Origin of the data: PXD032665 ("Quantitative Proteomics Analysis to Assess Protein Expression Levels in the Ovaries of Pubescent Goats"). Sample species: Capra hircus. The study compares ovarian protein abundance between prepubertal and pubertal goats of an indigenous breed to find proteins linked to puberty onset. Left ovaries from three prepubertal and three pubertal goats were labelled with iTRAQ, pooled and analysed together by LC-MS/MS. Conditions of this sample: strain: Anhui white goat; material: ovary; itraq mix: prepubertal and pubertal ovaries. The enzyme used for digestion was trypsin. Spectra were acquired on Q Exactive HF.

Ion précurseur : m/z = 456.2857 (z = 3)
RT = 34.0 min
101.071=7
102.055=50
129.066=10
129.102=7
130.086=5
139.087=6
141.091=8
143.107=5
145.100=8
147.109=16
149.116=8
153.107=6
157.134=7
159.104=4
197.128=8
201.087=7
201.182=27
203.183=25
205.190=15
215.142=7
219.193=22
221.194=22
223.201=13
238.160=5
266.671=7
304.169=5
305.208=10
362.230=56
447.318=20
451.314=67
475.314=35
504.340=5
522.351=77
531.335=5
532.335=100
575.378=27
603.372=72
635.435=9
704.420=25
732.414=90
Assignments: 451.314 [y1] | 522.351 [y2] | 635.435 [y3] | 362.230 [b1] | 475.314 [b2] | 532.335 [b3] | 603.372 [b4] | 732.414 [b5] | 447.318 [a2] | 504.340 [a3] | 575.378 [a4] | 704.420 [a5] | 101.071 [internal GA-CO] | 129.066 [internal GA] | 201.087 [internal AE] | 102.055 [imm. E] | 305.208 [whole tag]
Candidate: (+304.21)-GLGAEIAK(+304.21)
Certainty: firm
Mods: an iTRAQ 8-plex tag on the N-terminus and an iTRAQ 8-plex tag on K8 | Chemical formula: C47[13C]14H107N15[15N]2O17 | Mass error: -6.5 ppm | Explained intensity: 74% | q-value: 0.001 | Measured neutral mass: 1365.835 Da